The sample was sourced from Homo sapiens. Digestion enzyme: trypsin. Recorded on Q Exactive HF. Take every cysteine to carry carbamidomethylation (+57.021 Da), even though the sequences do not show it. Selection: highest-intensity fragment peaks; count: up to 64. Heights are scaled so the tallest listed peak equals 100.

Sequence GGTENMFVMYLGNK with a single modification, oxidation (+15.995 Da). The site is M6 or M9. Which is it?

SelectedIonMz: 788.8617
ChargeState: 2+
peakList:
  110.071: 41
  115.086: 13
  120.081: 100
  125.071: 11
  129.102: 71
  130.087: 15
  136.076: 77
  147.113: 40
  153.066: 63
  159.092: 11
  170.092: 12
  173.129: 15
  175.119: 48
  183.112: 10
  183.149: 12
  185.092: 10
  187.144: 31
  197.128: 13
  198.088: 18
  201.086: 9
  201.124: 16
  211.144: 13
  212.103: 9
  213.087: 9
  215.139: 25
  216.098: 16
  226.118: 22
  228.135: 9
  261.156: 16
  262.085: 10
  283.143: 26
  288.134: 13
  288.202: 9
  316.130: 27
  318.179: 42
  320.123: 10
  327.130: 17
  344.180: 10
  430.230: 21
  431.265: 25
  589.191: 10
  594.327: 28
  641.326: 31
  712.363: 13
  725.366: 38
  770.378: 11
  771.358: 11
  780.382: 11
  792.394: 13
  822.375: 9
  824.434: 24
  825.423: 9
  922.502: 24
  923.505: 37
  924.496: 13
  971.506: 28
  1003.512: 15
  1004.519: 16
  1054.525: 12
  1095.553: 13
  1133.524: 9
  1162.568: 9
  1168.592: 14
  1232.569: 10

Evidence: y6 at 725.366, y7 at 824.434 and y8 at 971.506. Fits M6. Does not fit M9. The modification is assigned to M6: GGTENM(ox)FVMYLGNK.

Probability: 99%
Annotated peaks:
y1 147.113
y2 261.156
y3 318.179
y4 431.265
y5 594.327
y6 725.366
y7 824.434
y8 971.506
y10 1232.569
b3 216.098
y1-H2O 129.102
y1-NH3 130.087
b3-H2O 198.088
b4-H2O 327.130
b6-NH3 589.191
Imm-F 120.081
Imm-Y 136.076